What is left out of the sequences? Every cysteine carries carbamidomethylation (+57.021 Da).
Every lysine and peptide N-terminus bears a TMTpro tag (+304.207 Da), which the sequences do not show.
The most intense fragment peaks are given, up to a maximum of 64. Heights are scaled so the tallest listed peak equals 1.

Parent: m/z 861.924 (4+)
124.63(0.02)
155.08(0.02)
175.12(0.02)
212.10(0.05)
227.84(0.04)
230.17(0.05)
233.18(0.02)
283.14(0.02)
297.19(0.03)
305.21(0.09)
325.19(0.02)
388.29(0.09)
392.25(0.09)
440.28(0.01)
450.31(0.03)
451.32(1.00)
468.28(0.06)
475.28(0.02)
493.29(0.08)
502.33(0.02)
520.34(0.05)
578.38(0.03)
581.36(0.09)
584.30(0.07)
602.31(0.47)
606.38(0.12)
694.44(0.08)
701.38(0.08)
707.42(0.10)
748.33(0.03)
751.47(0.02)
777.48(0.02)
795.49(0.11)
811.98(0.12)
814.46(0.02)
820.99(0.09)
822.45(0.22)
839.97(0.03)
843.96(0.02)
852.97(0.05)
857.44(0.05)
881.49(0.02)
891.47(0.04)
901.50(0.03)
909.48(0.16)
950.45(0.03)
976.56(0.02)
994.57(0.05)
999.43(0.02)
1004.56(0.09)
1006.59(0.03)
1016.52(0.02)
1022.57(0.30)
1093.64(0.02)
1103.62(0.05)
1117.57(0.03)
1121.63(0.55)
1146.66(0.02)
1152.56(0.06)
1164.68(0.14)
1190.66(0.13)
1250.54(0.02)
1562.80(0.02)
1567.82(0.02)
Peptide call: YILTPGGLAEQPGQAEHQPES(ph)PLNETQR (90%)
Mods: phosphorylation on S21 | Chemical formula: C140[13C]7H232N39[15N]2O52P | Monoisotopic mass: 3443.6683 Da | Cleavages seen: 9 of 27 | Order not shown by the fragments: P5-G7, L8-Q11, P12-Q18, P19-S21, P22-Q27
Annotation:
124.63(0.02) <unassigned>
155.08(0.02) <unassigned>
175.12(0.02) <y1>
212.10(0.05) <unassigned>
227.84(0.04) <unassigned>
230.17(0.05) <unassigned>
233.18(0.02) <unassigned>
283.14(0.02) <unassigned>
297.19(0.03) <unassigned>
305.21(0.09) <tag ion>
325.19(0.02) <unassigned>
388.29(0.09) <unassigned>
392.25(0.09) <unassigned>
440.28(0.01) <a1>
450.31(0.03) <unassigned>
451.32(1.00) <unassigned>
468.28(0.06) <b1>
475.28(0.02) <unassigned>
493.29(0.08) <unassigned>
502.33(0.02) <unassigned>
520.34(0.05) <unassigned>
578.38(0.03) <unassigned>
581.36(0.09) <b2>
584.30(0.07) <unassigned>
602.31(0.47) <unassigned>
606.38(0.12) <unassigned>
694.44(0.08) <b3>
701.38(0.08) <unassigned>
707.42(0.10) <unassigned>
748.33(0.03) <unassigned>
751.47(0.02) <unassigned>
777.48(0.02) <b4-H2O>
795.49(0.11) <b4>
811.98(0.12) <unassigned>
814.46(0.02) <unassigned>
820.99(0.09) <unassigned>
822.45(0.22) <unassigned>
839.97(0.03) <unassigned>
843.96(0.02) <unassigned>
852.97(0.05) <unassigned>
857.44(0.05) <y7>
881.49(0.02) <unassigned>
891.47(0.04) <unassigned>
901.50(0.03) <unassigned>
909.48(0.16) <unassigned>
950.45(0.03) <y17-H3PO4^2+>
976.56(0.02) <unassigned>
994.57(0.05) <unassigned>
999.43(0.02) <y17^2+>
1004.56(0.09) <unassigned>
1006.59(0.03) <b7>
1016.52(0.02) <unassigned>
1022.57(0.30) <unassigned>
1093.64(0.02) <unassigned>
1103.62(0.05) <unassigned>
1117.57(0.03) <unassigned>
1121.63(0.55) <unassigned>
1146.66(0.02) <unassigned>
1152.56(0.06) <y10-H3PO4>
1164.68(0.14) <unassigned>
1190.66(0.13) <unassigned>
1250.54(0.02) <y10>
1562.80(0.02) <unassigned>
1567.82(0.02) <unassigned>

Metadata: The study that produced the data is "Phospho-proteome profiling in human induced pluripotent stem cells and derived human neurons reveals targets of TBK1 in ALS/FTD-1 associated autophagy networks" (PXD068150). The sample was obtained from Homo sapiens. Conditions of this sample: method: TMTpro 18-plex, Orbitrap HCD MS2. Protease: trypsin. Fragmented by HCD.